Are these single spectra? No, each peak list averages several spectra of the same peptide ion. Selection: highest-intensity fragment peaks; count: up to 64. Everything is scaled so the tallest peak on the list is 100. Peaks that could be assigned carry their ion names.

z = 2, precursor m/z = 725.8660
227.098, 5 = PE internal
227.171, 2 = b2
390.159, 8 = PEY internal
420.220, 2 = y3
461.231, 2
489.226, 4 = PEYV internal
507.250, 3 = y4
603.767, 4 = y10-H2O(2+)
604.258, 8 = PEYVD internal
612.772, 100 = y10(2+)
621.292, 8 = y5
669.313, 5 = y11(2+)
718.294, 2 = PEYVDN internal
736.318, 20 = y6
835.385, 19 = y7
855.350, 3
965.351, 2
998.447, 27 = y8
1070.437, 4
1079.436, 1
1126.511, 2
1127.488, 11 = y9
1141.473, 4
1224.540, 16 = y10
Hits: {"LLPEYVDNSC[Carbamidomethyl]IK": "99%"}
Chemical formula: C64H103N15O21S
Bonds covered: 9 of 11

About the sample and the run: The sample was taken from Zea mays. Frag. method: CID.